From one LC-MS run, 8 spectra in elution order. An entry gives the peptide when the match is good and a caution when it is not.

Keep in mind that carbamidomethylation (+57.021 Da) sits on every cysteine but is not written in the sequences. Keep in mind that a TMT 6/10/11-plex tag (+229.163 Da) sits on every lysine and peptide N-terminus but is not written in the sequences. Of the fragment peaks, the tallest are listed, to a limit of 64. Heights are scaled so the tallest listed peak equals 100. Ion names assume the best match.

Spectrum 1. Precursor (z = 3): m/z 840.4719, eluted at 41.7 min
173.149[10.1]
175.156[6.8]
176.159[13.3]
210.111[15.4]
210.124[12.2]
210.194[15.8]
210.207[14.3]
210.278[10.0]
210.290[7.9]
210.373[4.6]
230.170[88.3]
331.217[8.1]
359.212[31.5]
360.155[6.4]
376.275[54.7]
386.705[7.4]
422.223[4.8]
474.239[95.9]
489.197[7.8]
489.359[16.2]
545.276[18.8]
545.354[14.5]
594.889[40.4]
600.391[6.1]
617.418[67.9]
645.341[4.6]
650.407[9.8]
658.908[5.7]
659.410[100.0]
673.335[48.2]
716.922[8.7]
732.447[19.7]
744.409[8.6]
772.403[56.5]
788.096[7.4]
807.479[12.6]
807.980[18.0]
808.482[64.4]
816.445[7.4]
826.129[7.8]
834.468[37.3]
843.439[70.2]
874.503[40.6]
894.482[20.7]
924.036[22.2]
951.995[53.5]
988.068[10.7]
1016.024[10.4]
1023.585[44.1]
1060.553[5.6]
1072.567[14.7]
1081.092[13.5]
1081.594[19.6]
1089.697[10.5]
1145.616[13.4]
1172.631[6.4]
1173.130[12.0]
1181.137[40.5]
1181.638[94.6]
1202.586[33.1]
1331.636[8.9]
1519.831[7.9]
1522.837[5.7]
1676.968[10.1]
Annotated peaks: 376.275 y1 +K, 489.359 y2 +L, 617.418 y3 +Q, 732.447 y4 +D, 1089.697 y5 +K, 545.354 y5^2, 594.889 y6^2 +V, 659.410 y7^2 +E, 716.922 y8^2 +D, 1676.968 y10 +PF, 874.503 y11^2 +A, 924.036 y12^2 +V, 988.068 y13^2 +Q, 1023.585 y14^2 +A, 1081.092 y15^2 +D, 359.212 b1 +E, 474.239 b2 +D, 545.276 b3 +A, 673.335 b4 +Q, 772.403 b5 +V, 843.439 b6 +A, 1202.586 b9 +PFD, 1331.636 b10 +E, 894.482 b12^2 +VK, 951.995 b13^2 +D, 1016.024 b14^2 +Q, 1072.567 b15^2 +L, 600.391 y3-17, 650.407 y7-18^2, 331.217 a1, 645.341 a4, 744.409 a5, 834.468 parent-18^3, 360.155 int. PFD, 489.197 int. PFDE, 230.170 cleaved tag, 1081.594 y15^2 iso1
Best candidate: EDAQVAPFDEVKDQLK - 0.99

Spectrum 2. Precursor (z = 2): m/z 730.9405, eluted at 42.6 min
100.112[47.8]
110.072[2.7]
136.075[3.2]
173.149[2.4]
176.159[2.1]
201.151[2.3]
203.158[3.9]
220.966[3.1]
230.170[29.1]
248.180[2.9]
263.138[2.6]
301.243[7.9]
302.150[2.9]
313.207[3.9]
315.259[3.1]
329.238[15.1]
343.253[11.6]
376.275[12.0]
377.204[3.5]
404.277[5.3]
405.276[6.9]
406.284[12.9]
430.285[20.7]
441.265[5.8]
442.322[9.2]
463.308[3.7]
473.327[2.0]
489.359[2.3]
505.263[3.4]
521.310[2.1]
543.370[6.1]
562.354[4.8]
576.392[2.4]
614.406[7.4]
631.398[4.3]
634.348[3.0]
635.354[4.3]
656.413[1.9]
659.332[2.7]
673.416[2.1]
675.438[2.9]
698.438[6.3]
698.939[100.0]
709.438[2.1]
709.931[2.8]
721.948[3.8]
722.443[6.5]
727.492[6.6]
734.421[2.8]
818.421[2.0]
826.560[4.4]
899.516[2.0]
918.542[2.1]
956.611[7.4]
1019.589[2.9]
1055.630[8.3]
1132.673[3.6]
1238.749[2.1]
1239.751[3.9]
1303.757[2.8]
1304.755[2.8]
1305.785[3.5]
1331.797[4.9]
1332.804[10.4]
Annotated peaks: 376.275 y1 +K, 562.354 y2 +W, 675.438 y3 +L, 430.285 y5^2 +AL, 956.611 y6 +P, 377.204 b1 +M(+15.99), 505.263 b2 +Q, 899.516 b6, 441.265 b2-64, 722.443 b5-64, 698.939 parent-64^2, 230.170 cleaved tag
Best candidate: M(+15.99)QPALLWK - 0.90

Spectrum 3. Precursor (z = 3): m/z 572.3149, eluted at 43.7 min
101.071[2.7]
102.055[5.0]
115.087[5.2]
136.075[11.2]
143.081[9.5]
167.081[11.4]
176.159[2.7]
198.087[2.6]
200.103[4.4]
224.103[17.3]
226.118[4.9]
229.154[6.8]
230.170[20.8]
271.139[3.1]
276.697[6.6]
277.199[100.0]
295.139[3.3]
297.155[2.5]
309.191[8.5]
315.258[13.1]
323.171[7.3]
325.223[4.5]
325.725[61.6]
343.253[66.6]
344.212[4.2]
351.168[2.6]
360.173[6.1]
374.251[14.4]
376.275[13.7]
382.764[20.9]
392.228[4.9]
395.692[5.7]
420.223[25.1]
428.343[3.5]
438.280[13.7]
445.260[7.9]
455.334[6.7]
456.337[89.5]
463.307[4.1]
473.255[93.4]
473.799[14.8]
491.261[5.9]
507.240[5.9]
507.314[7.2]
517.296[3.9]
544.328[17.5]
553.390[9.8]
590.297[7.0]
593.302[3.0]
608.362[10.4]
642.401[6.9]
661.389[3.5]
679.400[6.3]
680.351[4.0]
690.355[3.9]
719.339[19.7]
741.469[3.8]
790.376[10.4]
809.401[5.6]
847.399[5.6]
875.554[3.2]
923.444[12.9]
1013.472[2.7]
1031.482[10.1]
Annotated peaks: 376.275 y1 +K, 507.314 y2 +M, 608.362 y3 +T, 679.400 y4 +A, 517.296 b2 +WT, 809.401 b4 +YE, 923.444 b5 +N, 661.389 y4-18, 102.055 imm(E), 136.075 imm(Y), 230.170 cleaved tag
Best candidate: WTYENIATMK - 0.90

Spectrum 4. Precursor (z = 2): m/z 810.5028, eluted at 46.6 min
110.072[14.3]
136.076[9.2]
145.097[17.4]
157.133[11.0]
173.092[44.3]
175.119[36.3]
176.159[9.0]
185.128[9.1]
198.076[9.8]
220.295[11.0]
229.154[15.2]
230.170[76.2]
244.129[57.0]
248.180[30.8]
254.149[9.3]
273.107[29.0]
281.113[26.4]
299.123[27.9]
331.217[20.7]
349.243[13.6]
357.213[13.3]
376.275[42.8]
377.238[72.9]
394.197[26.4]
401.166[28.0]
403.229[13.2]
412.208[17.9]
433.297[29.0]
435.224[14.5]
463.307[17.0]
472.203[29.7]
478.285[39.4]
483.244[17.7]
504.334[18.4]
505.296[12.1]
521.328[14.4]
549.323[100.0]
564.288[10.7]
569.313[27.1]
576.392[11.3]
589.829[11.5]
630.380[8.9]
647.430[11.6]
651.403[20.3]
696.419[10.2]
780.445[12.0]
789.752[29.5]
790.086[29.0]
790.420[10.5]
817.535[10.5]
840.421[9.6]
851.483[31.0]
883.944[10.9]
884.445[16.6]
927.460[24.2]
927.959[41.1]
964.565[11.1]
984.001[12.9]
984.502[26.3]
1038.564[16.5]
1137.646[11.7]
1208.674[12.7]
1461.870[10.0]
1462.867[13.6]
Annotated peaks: 376.275 y1 +K, 463.307 y2 +S, 576.392 y3 +I, 647.430 y4 +A, 817.535 y6 +GL, 377.238 b1 +F, 505.296 b2 +Q, 521.328 y9-17^2, 349.243 a1, 230.170 cleaved tag
Best candidate: FQGAGLGLAISK - 0.90

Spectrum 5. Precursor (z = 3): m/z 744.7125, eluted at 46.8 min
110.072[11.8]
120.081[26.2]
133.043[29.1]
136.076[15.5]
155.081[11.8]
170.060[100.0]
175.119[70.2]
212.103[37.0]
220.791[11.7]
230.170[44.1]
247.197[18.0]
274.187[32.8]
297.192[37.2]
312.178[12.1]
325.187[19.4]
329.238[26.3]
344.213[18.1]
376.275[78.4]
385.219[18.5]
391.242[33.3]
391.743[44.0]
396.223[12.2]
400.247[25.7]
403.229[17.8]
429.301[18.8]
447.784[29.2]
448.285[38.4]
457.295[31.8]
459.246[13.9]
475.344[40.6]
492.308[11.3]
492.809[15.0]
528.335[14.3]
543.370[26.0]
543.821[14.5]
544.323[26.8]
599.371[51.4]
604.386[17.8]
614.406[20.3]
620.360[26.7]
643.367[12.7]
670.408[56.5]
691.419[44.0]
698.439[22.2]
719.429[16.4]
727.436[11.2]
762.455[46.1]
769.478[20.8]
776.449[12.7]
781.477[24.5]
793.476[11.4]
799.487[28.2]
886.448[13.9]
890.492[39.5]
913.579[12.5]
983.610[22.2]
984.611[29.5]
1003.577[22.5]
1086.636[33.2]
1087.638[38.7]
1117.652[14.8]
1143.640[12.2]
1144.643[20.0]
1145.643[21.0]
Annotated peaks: 175.119 y1 +R, 312.178 y2 +H, 459.246 y3 +F, 643.367 y5 +AL, 886.448 y7 +NE, 344.213 b1 +N, 457.295 b2 +L, 528.335 b3 +A, 599.371 b4 +A, 670.408 b5 +A, 769.478 b6 +V, 429.301 a2, 110.072 imm(H), 120.081 imm(F), 230.170 cleaved tag
Best candidate: NLAAAVEDGEFNEALFHR - 0.99
Likely also present: AGAGLVTIACPGGIASEVK, 3+, precursor 743.76. Ions: 376.275 y1, 475.344 y2, 604.386 y3, 691.419 y4, 698.439 b6, 762.455 y5, 799.487 b7, 983.610 b9, 1086.636 y9, 1143.640 b10

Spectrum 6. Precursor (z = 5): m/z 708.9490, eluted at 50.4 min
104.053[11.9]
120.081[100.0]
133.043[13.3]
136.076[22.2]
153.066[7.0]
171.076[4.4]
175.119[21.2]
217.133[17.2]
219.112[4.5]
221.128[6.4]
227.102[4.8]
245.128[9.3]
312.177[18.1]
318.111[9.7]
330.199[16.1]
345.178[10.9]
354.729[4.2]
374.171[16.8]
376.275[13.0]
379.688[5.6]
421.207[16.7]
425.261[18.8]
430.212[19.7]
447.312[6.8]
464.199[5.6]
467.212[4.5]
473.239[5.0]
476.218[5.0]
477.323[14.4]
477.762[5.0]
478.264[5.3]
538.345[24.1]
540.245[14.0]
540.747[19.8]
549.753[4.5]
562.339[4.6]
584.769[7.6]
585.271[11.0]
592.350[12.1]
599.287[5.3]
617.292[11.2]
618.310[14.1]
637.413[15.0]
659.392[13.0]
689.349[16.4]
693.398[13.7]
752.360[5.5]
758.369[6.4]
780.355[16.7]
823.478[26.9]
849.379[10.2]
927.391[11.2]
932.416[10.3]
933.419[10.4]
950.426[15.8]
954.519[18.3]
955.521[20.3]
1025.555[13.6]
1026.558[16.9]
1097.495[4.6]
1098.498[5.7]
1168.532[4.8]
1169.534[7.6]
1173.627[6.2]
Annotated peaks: 376.275 y1 +K, 447.312 y2 +A, 562.339 y3 +D, 659.392 y4 +P, 330.199 y4^2, 104.053 imm(M), 120.081 imm(F), 133.043 imm(C(cam)), 136.076 imm(Y)
Best candidate: EMVASM(+15.99)GENPIIFACANPDPEISYPDAK - 0.30 / EM(+15.99)VASMGENPIIFACANPDPEISYPDAK - 0.30 / something else - 0.40
The fragments leave the site open.
Likely also present: LCDACTFAMDAVLLHR, 3+, precursor 708.02. Ions: 175.119 y1, 312.177 y2, 425.261 y3, 538.345 y4, 618.310 b3, 637.413 y5, 689.349 b4, 823.478 y7, 849.379 b5, 950.426 b6, 954.519 y8, 1025.555 y9, 1097.495 b7, 1168.532 b8

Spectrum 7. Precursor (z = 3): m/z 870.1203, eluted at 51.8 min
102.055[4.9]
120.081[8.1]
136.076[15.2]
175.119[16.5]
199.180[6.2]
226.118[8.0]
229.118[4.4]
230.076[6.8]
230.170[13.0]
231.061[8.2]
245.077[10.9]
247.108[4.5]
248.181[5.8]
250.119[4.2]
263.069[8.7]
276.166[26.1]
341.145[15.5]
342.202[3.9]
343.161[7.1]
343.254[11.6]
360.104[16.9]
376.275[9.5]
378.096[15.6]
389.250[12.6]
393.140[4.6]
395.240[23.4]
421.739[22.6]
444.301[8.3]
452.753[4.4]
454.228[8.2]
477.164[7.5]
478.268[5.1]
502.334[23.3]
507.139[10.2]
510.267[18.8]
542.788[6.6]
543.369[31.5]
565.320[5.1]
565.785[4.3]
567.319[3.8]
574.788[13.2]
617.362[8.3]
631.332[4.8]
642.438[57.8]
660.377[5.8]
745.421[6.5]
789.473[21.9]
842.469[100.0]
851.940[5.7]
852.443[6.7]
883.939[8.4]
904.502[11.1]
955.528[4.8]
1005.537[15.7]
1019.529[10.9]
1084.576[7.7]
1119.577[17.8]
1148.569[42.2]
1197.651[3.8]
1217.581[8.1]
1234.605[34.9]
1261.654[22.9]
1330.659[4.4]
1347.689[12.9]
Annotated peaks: 175.119 y1 +R, 276.166 y2 +T, 389.250 y3 +I, 502.334 y4 +L, 617.362 y5 +D, 745.421 y6 +Q, 842.469 y7 +P, 421.739 y7^2, 1005.537 y8 +Y, 1119.577 y9 +N, 1234.605 y10 +D, 1347.689 y11 +I, 343.254 b1 +I, 444.301 b2 +T, 543.369 b3 +V, 642.438 b4 +V, 789.473 b5 +M(+15.99), 904.502 b6 +D, 1019.529 b7 +D, 1148.569 b8 +E, 1261.654 b9 +L, 1217.581 y10-17, 1330.659 y11-17, 955.528 b7-64, 1084.576 b8-64, 1197.651 b9-64, 226.118 int. PQ, 229.118 int. ID, 230.076 int. DN, 231.061 int. DD, 245.077 int. DE, 247.108 int. VM(+15.99), 263.069 int. M(+15.99)D, 341.145 int. PQD, 342.202 int. LID, 343.161 int. IDN, 360.104 int. DDE, 378.096 int. M(+15.99)DD, 393.140 int. DNY, 454.228 int. PQDL, 477.164 int. VM(+15.99)DD, 507.139 int. M(+15.99)DDE, 102.055 imm(E), 136.076 imm(Y), 230.170 cleaved tag
Best candidate: ITVVM(+15.99)DDELIDNYPQDLITR - 0.99

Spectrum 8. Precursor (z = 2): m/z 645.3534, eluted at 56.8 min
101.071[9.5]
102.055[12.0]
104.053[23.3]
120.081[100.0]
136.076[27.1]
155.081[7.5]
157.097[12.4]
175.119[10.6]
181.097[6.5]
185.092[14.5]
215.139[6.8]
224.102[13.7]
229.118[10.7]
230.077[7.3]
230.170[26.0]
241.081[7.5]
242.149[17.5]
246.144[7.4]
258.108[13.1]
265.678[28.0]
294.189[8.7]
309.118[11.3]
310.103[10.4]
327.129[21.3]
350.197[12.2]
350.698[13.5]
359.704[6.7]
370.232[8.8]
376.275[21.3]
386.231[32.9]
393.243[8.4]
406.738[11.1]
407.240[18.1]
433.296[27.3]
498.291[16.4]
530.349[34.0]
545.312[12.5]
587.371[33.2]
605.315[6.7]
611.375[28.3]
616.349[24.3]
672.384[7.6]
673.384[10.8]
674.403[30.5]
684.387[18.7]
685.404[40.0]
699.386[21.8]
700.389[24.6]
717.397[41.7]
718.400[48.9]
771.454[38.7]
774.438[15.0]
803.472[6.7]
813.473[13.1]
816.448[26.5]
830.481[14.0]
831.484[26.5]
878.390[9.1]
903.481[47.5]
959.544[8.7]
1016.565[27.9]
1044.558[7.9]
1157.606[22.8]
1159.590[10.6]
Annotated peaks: 246.144 y2 +NI, 685.404 b4, 816.448 b5 +M, 1044.558 b7 +LD, 229.118 y2-17, 1016.565 a7, 102.055 imm(E), 104.053 imm(M), 230.170 cleaved tag
Best candidate: VLNEMLDNI - 0.90

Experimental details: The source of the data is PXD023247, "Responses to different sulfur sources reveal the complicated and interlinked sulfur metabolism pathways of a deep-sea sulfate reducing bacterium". The biological material was derived from Oceanidesulfovibrio marinus. Proteins were cut into peptides with trypsin. The instrument in this experiment was Q Exactive Plus; ions were fragmented by HCD.